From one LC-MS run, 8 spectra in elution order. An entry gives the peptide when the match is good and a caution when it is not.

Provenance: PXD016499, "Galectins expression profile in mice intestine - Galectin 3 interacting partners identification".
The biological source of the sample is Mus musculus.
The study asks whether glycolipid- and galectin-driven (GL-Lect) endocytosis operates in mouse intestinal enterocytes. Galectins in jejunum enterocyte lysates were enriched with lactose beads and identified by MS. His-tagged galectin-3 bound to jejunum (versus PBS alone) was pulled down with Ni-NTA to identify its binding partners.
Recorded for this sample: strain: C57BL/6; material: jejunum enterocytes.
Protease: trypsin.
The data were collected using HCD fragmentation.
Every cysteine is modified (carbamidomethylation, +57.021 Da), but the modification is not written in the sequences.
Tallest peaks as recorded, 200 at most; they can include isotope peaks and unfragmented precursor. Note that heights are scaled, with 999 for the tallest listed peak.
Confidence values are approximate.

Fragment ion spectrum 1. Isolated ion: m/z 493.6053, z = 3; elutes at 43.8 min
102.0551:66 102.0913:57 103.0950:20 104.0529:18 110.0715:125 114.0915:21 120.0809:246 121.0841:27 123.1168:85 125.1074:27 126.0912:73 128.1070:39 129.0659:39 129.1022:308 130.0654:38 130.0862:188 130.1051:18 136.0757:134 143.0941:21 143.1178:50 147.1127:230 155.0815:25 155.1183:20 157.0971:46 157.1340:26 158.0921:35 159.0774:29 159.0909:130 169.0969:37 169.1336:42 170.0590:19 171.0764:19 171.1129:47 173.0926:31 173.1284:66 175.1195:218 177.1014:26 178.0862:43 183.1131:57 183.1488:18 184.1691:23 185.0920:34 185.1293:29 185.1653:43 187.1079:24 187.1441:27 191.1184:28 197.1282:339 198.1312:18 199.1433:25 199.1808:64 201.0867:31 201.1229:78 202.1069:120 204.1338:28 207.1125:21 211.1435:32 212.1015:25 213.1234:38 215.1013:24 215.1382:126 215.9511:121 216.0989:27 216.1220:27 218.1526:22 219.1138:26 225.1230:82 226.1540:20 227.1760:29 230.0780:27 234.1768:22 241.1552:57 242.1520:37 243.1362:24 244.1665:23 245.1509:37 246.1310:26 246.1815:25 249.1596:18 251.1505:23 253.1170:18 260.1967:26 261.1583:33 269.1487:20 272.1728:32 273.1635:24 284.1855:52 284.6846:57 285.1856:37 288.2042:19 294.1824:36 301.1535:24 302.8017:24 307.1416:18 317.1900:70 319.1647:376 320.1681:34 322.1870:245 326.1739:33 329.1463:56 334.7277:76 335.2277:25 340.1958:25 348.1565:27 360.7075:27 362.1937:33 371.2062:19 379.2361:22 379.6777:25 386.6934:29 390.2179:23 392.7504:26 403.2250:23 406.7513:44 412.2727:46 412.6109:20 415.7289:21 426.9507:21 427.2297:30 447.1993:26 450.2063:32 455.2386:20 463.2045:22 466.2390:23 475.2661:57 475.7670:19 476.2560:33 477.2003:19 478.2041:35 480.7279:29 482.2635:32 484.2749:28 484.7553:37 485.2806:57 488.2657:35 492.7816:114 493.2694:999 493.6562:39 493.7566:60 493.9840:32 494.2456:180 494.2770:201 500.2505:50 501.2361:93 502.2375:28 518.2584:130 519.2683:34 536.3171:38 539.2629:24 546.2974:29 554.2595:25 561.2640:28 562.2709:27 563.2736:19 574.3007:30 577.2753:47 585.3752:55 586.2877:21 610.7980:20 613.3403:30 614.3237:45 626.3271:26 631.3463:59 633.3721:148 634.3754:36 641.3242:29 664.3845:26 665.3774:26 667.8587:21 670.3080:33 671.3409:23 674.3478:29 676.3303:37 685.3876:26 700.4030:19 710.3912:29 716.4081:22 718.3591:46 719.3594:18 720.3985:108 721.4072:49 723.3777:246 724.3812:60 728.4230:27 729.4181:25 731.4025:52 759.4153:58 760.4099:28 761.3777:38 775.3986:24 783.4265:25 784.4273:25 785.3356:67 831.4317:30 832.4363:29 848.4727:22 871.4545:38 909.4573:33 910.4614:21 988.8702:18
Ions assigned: y1 +K = 147.1127, y2 +F = 294.1824, y4 +NK = 536.3171, y5 +P = 633.3721, y5++ = 317.1900, y6 +S = 720.3985, y6++ = 360.7075, y7 +Q = 848.4727, b1 +[+42.0106]-K = 171.1129, b4 +FAE = 518.2584, b5 +L = 631.3463, b6 +Q = 759.4153, y1-H2O = 129.1022, y1-NH3 = 130.0862, y7-NH3 = 831.4317, y7-H2O++ = 415.7289, b2-NH3 = 301.1535, b3-H2O = 371.2062, b4-H2O = 500.2505, b4-NH3 = 501.2361, b5-H2O = 613.3403, b5-NH3 = 614.3237, a1 = 143.1178, internal-PNK = 340.1958, internal-FAE = 348.1565, internal-SPNK = 427.2297, imm E = 102.0551, imm F = 120.0809, imm F isotope = 121.0841, y1-H2O isotope = 130.1051, b4-NH3 isotope = 502.2375, y5 isotope = 634.3754, y6 isotope = 721.4072, y7-NH3 isotope = 832.4363
Candidate: [+42.0106]-KFAELQSPNKFK
Estimated confidence: very likely
Formula: C69H107N17O19; Calculated mass: 1477.7929 Da; Error: +0.8 ppm; Bonds covered: 8 of 11

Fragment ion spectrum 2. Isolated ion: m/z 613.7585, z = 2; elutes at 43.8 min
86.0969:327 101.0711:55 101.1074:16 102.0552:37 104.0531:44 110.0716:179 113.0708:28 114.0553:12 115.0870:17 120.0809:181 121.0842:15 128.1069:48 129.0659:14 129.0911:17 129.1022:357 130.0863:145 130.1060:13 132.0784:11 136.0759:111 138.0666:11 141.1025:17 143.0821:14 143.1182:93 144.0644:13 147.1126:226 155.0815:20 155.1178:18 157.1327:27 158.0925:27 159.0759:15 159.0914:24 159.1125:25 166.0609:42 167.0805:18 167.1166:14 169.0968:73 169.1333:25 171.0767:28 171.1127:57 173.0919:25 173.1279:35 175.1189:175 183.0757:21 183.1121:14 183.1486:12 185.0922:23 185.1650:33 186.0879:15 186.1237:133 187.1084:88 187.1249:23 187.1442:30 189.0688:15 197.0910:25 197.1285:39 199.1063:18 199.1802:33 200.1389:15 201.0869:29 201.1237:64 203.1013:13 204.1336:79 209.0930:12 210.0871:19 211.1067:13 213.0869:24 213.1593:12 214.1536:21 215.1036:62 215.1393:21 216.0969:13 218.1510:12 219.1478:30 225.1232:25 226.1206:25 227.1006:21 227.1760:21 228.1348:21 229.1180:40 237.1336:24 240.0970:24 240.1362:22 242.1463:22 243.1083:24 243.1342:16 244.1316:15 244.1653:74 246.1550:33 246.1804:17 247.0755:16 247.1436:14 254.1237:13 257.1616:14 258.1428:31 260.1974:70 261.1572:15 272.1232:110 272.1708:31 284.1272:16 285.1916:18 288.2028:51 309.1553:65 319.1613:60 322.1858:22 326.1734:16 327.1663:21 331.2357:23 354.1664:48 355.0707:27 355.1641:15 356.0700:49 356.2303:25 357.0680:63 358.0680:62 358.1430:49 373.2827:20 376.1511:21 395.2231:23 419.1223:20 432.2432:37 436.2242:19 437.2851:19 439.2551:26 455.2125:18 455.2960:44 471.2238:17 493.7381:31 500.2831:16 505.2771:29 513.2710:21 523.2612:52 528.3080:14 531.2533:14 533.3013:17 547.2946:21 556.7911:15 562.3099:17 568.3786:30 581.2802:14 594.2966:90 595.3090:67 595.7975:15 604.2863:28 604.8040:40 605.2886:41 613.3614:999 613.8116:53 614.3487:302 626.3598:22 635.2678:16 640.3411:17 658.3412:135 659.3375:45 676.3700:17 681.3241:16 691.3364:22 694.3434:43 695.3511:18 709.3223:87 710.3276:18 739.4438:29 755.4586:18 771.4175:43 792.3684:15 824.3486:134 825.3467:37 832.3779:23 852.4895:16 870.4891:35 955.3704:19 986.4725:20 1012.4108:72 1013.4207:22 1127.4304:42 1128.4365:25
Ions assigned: y1 +R = 175.1189, y2 +F = 322.1858, y3 +N = 436.2242, y4 +S = 523.2612, y5 +A = 594.2966, y6 +D = 709.3223, y6++ = 355.1641, y7 +D = 824.3486, y9 +GM = 1012.4108, y10 +N[+0.9840] = 1127.4304, b2 +VN[+0.9840] = 215.1036, b3 +G = 272.1232, y1-NH3 = 158.0925, b2-H2O = 197.0910, a2 = 187.1084, internal-N[+0.9840]GMD = 419.1223, imm M = 104.0531, imm F = 120.0809, imm F isotope = 121.0842, y6 isotope = 710.3276, y7 isotope = 825.3467, y9 isotope = 1013.4207, y10 isotope = 1128.4365
Candidate: VN[+0.9840]GMDDASNFR
Estimated confidence: near certain
Formula: C49H75N15O20S; Calculated mass: 1225.5034 Da; Error: -0.7 ppm; Bonds covered: 10 of 10

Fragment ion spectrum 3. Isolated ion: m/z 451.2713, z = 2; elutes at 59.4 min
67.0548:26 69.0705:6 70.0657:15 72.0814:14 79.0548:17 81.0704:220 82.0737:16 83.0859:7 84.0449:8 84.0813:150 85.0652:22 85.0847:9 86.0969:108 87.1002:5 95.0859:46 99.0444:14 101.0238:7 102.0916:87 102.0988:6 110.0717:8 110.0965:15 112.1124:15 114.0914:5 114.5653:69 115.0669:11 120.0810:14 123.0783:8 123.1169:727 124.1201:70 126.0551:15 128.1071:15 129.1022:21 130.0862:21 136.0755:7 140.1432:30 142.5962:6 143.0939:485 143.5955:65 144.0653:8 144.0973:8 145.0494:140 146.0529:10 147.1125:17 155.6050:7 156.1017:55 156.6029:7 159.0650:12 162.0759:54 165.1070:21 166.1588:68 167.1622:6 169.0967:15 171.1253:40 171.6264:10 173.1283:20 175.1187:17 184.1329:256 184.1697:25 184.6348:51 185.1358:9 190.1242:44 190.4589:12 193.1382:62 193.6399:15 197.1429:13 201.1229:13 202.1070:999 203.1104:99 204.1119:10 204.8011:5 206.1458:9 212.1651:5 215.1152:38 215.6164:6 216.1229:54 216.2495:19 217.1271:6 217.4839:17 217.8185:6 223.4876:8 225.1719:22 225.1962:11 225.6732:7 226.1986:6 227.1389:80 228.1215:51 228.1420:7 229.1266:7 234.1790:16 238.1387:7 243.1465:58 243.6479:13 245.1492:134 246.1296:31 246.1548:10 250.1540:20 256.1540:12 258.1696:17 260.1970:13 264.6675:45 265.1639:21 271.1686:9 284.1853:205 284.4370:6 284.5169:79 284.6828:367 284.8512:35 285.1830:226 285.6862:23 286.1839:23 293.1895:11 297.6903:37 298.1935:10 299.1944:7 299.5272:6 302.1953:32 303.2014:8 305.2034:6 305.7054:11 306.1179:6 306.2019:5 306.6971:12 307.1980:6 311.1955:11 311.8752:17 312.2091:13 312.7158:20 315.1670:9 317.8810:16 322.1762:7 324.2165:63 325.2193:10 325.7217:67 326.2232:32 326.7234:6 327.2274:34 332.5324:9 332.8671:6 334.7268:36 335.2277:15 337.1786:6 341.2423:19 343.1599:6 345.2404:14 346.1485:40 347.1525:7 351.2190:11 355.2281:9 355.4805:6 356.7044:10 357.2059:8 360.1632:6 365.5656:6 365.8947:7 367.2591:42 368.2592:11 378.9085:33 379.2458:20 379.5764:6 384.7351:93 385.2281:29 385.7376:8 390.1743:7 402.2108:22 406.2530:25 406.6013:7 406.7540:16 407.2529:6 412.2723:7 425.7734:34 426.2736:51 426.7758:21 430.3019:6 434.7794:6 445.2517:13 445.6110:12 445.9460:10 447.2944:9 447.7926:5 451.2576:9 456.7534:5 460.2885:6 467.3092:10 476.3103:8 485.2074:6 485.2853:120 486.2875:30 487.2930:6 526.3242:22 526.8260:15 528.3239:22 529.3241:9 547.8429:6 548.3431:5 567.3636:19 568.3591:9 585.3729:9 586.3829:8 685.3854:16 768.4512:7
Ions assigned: no assignments
Candidate: unidentified

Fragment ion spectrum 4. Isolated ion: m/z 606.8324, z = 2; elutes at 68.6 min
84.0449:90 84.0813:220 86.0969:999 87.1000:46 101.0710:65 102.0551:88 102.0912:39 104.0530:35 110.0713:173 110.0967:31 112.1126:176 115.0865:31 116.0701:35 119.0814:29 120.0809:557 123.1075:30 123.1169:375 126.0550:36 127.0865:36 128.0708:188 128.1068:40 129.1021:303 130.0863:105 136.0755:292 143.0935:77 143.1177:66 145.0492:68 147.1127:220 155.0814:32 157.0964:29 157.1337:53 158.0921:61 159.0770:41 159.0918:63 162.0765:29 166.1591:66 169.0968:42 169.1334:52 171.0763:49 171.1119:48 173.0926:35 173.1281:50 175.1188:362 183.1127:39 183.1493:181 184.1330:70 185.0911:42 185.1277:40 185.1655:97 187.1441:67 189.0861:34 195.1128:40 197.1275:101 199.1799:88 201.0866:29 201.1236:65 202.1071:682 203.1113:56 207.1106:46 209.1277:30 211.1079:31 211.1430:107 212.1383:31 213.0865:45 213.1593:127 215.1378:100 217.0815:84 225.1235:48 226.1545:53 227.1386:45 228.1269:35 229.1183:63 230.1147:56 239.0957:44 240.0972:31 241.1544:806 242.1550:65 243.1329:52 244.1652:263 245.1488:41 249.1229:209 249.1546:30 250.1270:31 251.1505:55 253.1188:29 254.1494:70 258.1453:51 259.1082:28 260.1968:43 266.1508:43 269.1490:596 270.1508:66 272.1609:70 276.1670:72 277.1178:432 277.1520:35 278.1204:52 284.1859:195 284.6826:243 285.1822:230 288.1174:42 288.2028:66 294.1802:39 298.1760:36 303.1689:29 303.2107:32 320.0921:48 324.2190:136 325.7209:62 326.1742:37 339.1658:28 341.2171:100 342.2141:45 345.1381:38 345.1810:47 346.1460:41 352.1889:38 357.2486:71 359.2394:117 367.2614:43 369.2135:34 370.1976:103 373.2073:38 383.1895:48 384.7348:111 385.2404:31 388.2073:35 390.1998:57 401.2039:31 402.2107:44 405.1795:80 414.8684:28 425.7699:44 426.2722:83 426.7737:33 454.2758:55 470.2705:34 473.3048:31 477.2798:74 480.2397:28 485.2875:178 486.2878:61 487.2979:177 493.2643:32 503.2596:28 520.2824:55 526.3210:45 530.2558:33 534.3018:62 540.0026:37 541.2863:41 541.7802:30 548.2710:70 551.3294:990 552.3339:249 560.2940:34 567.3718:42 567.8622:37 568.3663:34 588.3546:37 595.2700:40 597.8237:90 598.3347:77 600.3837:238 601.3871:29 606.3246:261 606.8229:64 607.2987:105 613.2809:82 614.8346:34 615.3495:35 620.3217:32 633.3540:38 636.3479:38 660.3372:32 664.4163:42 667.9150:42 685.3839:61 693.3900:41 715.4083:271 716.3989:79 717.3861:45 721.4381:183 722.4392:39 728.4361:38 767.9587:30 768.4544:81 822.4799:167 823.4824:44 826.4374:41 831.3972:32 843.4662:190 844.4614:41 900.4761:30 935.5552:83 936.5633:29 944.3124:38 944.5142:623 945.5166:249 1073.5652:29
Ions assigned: y1 +R = 175.1188, y2 +L = 288.2028, y3 +A = 359.2394, y4 +Q = 487.2979, y5 +I = 600.3837, y6 +D = 715.4083, y7 +Q = 843.4662, y8 +T = 944.5142, y9 +E = 1073.5652, b2 +[+26.0157]-IE = 269.1490, b3 +T = 370.1976, b5 +QD = 613.2809, y1-NH3 = 158.0921, y3-NH3 = 342.2141, y4-NH3 = 470.2705, y7-NH3 = 826.4374, b3-H2O = 352.1889, b4-H2O = 480.2397, b5-H2O = 595.2700, a1 = 112.1126, a2 = 241.1544, p-H2O++ = 597.8237, internal-TQD = 345.1381, internal-IQAL = 426.2722, imm E-H2O = 84.0449, imm L/I = 86.0969, imm Q = 101.0710, imm E = 102.0551, imm L/I isotope = 87.1000, a2 isotope = 242.1550, b2 isotope = 270.1508, y5 isotope = 601.3871, y8 isotope = 945.5166
Candidate: [+26.0157]-IETQDIQALR
Estimated confidence: likely

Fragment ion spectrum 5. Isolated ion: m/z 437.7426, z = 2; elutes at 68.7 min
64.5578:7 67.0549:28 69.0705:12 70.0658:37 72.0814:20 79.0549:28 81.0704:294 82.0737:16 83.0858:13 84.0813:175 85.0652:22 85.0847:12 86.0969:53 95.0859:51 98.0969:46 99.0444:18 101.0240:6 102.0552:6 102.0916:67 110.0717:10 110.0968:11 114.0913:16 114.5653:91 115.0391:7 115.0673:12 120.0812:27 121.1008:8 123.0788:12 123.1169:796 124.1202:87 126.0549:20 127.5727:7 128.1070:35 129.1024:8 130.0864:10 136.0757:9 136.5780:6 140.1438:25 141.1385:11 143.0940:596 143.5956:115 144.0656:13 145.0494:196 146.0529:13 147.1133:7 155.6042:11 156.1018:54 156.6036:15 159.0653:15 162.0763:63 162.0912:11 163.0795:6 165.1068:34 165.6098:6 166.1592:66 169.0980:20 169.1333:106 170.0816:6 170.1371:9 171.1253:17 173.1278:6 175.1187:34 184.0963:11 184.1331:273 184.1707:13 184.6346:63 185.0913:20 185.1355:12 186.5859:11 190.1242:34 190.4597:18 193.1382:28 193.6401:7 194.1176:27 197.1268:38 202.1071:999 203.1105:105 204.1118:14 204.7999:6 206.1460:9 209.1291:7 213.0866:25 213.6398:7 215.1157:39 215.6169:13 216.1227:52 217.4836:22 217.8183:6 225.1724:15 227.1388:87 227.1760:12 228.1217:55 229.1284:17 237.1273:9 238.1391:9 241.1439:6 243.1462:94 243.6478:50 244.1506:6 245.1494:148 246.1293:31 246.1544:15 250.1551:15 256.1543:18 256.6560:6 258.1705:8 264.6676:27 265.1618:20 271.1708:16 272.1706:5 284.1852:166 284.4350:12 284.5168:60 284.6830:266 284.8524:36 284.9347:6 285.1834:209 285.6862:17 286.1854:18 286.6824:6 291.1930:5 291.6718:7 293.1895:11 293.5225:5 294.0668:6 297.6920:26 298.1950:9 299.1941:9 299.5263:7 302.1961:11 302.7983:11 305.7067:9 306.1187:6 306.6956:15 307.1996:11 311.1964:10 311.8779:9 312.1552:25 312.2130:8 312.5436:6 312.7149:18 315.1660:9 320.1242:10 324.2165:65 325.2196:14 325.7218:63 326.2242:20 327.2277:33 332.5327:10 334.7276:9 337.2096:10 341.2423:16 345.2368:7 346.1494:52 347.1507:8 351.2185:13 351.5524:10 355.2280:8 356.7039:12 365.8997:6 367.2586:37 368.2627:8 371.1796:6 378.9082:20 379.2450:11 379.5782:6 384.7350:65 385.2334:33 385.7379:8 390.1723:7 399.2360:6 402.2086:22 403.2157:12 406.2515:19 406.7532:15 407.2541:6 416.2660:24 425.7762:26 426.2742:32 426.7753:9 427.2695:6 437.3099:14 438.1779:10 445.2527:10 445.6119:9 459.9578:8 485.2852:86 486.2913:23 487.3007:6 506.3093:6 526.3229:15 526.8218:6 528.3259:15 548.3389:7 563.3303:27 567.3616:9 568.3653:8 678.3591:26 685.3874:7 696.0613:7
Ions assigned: no assignments
Candidate: not identified

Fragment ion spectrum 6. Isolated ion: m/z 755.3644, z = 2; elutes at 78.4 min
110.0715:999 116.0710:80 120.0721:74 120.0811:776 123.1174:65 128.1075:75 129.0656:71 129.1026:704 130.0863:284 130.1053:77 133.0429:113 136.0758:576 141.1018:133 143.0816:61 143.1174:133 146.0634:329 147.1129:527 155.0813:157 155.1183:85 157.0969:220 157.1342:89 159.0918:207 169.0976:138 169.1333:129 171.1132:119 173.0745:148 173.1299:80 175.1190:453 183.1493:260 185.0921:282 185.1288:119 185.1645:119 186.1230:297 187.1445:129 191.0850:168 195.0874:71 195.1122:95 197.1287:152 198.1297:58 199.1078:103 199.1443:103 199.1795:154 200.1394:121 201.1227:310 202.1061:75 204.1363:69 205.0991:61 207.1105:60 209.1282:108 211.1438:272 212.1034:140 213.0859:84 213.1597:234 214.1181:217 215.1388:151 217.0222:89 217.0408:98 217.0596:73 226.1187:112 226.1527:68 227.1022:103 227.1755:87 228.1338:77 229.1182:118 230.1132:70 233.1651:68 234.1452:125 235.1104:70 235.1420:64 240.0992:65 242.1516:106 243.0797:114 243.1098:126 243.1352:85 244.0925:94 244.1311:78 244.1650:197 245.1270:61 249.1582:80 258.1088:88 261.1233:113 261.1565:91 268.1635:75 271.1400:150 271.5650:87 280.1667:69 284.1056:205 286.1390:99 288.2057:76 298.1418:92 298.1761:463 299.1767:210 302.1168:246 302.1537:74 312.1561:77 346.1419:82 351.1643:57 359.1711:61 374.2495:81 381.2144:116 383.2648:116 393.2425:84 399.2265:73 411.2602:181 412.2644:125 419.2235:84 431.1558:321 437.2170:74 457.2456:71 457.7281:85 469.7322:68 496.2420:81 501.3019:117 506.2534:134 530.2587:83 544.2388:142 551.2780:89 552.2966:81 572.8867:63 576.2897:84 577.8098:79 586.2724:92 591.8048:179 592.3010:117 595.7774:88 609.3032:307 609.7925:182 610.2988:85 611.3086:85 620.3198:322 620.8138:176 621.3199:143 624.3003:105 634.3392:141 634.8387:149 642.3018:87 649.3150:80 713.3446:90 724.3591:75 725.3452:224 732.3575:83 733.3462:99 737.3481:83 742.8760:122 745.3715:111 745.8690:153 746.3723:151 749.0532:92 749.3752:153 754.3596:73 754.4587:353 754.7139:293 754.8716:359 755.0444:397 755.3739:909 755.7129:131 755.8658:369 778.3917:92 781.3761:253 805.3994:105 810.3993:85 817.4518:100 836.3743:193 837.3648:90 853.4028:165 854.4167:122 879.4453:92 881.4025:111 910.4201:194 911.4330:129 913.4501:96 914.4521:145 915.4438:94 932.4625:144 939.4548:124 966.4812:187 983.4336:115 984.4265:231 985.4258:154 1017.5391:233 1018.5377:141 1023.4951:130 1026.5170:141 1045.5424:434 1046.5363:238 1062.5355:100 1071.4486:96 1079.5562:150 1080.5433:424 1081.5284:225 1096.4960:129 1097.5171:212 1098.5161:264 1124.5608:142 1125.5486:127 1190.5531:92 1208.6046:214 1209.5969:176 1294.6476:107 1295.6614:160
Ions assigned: y1 +K = 147.1129, y2 +S = 234.1452, y3 +F = 381.2144, y4 +D = 496.2420, y5 +Q = 624.3003, y6 +T = 725.3452, y7 +Q = 853.4028, y8 +L = 966.4812, y9 +L = 1079.5562, y10 +E = 1208.6046, b2 +[+26.0157]-M[+15.9949]Q = 302.1168, b3 +E = 431.1558, b4 +L = 544.2388, y1-H2O = 129.1026, y1-NH3 = 130.0863, y7-NH3 = 836.3743, y9-NH3 = 1062.5355, b2-H2O = 284.1056, a1 = 146.0634, imm F = 120.0811, y1-H2O isotope = 130.1053
Candidate: [+26.0157]-M[+15.9949]QELLQTQDFSK
Estimated confidence: very likely
Calculated mass: 1508.7181 Da; Error: -2.5 ppm; Bonds covered: 10 of 11

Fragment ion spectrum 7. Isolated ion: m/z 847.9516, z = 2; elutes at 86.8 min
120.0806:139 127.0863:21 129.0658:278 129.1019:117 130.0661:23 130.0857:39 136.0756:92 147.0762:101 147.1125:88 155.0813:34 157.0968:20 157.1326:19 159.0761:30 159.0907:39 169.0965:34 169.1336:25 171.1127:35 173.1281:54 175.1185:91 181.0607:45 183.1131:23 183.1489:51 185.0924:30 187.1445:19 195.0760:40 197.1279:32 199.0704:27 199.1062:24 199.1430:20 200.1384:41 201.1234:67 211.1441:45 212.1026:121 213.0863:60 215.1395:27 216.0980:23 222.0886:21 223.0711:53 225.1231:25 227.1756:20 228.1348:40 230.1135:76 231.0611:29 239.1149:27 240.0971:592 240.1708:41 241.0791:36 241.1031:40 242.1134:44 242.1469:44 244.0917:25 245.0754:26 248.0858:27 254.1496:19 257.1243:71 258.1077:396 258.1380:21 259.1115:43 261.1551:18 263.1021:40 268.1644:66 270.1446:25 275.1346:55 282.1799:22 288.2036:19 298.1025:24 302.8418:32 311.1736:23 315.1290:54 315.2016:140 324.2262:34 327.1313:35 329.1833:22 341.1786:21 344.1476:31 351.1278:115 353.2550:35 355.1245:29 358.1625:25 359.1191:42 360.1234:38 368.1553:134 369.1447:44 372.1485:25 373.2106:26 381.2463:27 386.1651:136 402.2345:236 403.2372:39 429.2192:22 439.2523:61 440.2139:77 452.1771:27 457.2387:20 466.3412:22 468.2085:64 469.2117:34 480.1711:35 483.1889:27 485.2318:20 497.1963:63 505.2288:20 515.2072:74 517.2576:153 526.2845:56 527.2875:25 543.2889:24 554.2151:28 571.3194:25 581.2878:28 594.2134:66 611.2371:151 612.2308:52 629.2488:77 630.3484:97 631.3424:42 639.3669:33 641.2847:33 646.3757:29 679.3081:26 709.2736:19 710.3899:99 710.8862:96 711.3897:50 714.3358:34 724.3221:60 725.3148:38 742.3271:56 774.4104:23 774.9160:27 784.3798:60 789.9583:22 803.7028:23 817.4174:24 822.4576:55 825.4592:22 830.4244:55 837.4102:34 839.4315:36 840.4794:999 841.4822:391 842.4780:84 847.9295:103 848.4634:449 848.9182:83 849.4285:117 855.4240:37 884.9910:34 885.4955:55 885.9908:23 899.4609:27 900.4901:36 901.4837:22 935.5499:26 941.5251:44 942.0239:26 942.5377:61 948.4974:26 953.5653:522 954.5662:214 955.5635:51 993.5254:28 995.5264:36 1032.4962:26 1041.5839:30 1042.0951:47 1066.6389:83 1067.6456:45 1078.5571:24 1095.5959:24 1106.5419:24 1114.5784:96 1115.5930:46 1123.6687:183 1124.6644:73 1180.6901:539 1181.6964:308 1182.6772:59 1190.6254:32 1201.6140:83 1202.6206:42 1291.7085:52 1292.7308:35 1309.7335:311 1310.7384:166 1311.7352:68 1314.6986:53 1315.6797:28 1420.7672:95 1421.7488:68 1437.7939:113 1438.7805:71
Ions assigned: y1 +K = 147.1125, y3 +PA = 315.2016, y4 +S = 402.2345, y5 +D = 517.2576, y6 +L = 630.3484, y8 +PL = 840.4794, y9 +L = 953.5653, y10 +I = 1066.6389, y11 +G = 1123.6687, y12 +G = 1180.6901, y13 +E = 1309.7335, y14 +Q = 1437.7939, b2 +[+42.0106]-SQ = 258.1077, b3 +Q = 386.1651, b4 +E = 515.2072, b6 +GG = 629.2488, b7 +I = 742.3271, b8 +L = 855.4240, y1-H2O = 129.1019, y1-NH3 = 130.0857, y2-H2O = 200.1384, y2-NH3 = 201.1234, y9-H2O = 935.5499, y13-H2O = 1291.7085, y14-NH3 = 1420.7672, y14-H2O++ = 710.3899, y15-NH3++ = 774.9160, b2-H2O = 240.0971, b2-NH3 = 241.0791, b3-H2O = 368.1553, b3-NH3 = 369.1447, b4-H2O = 497.1963, b5-H2O = 554.2151, b6-H2O = 611.2371, b6-NH3 = 612.2308, b7-H2O = 724.3221, b7-NH3 = 725.3148, b8-H2O = 837.4102, a2 = 230.1135, a7 = 714.3358, p-NH3++ = 839.4315, internal-SP-CO = 157.0968, internal-PA = 169.0965, internal-GI = 171.1127, internal-LP-CO = 183.1489, internal-SP = 185.0924, internal-LP = 211.1441, internal-IL = 227.1756, internal-GGI = 228.1348, internal-EGG = 244.0917, internal-QQ = 257.1243, internal-QEG = 315.1290, internal-ILP = 324.2262, internal-QEGG = 372.1485, internal-GILP = 381.2463, internal-PLLD = 439.2523, internal-PLLDS = 526.2845, b2-H2O isotope = 241.1031, b2 isotope = 259.1115, y4 isotope = 403.2372, internal-PLLDS isotope = 527.2875, y14-H2O++ isotope = 710.8862, y14-H2O++ 2nd isotope = 711.3897, y8 isotope = 841.4822, y8 2nd isotope = 842.4780, y9 isotope = 954.5662, y9 2nd isotope = 955.5635, y10 isotope = 1067.6456, y11 isotope = 1124.6644, y12 isotope = 1181.6964, y13 isotope = 1310.7384, y13 2nd isotope = 1311.7352
Candidate: [+42.0106]-SQQEGGILPLLDSPAK
Estimated confidence: toss-up

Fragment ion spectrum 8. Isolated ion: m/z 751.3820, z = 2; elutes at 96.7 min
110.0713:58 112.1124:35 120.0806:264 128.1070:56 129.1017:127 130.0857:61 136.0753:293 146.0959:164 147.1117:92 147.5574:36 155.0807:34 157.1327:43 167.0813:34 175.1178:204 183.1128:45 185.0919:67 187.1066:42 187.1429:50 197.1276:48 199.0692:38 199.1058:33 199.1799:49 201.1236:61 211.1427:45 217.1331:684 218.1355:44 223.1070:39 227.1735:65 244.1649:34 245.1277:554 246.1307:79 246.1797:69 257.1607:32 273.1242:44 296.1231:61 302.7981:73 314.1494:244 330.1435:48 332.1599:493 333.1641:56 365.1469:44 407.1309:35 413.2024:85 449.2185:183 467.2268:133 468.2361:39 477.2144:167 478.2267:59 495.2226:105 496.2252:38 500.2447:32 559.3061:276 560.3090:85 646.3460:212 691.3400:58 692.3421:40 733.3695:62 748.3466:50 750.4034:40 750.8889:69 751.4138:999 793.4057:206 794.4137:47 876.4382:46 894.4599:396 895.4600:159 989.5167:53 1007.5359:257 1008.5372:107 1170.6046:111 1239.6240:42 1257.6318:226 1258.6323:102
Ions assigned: y1 +K = 147.1117, y2 +V = 246.1797, y5 +PSE = 559.3061, y7 +FS = 793.4057, y8 +T = 894.4599, y9 +L = 1007.5359, y10 +Y = 1170.6046, y11 +S = 1257.6318, b2 +[+26.0157]-FA = 245.1277, b3 +S = 332.1599, b4 +Y = 495.2226, y1-H2O = 129.1017, y1-NH3 = 130.0857, y8-H2O = 876.4382, y9-H2O = 989.5167, y11-H2O = 1239.6240, b3-H2O = 314.1494, b4-H2O = 477.2144, b6-H2O = 691.3400, a1 = 146.0959, a2 = 217.1331, a4 = 467.2268, internal-SP-H2O = 167.0813, internal-SP = 185.0919, internal-PSEV = 413.2024, imm F = 120.0806, imm Y = 136.0753, a2 isotope = 218.1355, b2 isotope = 246.1307, b3 isotope = 333.1641, b4 isotope = 496.2252, y5 isotope = 560.3090, b6-H2O isotope = 692.3421, y7 isotope = 794.4137, y8 isotope = 895.4600, y9 isotope = 1008.5372, y11 isotope = 1258.6323
Candidate: [+26.0157]-FASYLTFSPSEVK
Estimated confidence: very likely
Calculated mass: 1500.7500 Da; Error: -0.4 ppm; Bonds covered: 8 of 12